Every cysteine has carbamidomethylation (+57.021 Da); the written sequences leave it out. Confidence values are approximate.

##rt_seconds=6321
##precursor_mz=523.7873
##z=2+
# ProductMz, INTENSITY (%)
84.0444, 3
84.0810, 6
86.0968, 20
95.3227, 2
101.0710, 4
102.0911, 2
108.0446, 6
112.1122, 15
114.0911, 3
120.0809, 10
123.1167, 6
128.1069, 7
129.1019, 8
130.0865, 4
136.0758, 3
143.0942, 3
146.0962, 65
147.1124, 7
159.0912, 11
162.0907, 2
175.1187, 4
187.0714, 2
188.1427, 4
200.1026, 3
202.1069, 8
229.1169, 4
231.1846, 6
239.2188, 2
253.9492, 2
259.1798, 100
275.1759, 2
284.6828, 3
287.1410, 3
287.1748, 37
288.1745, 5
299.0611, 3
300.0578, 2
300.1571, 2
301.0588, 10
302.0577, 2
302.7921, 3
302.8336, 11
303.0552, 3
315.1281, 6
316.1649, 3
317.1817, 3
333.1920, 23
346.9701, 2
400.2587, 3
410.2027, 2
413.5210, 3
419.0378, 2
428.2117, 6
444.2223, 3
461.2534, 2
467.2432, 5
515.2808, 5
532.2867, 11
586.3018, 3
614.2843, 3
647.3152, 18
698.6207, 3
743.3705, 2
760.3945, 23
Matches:
1) (+26.02)-IFIDAQWK - 70%
Ion assignments:
* 84.0444 = imm(Q-NH3)
* 84.0810 = imm(K-NH3)
* 86.0968 = imm(L/I)
* 101.0710 = imm(Q)
* 112.1122 = a1
* 120.0809 = imm(F)
* 129.1019 = y1-H2O
* 130.0865 = y1-NH3
* 147.1124 = y1
* 159.0912 = imm(W)
* 187.0714 = internal DA
* 200.1026 = internal AQ
* 229.1169 = internal ID
* 259.1798 = a2
* 287.1748 = b2
* 300.1571 = internal IDA
* 315.1281 = internal DAQ
* 316.1649 = y2-NH3
* 333.1920 = y2
* 400.2587 = b3
* 428.2117 = internal IDAQ
* 444.2223 = y3-NH3
* 461.2534 = y3
* 515.2808 = b4
* 532.2867 = y4
* 647.3152 = y5
* 743.3705 = y6-NH3
* 760.3945 = y6

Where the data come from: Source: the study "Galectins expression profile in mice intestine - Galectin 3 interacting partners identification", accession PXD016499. Taxonomy: Mus musculus. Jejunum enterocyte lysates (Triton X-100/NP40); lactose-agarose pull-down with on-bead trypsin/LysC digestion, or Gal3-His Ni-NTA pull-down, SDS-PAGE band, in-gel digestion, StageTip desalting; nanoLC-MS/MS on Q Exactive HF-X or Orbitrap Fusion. Conditions of this sample: strain: C57BL/6; material: jejunum enterocytes. Enzymatic digestion was performed using trypsin. Fragmented using HCD.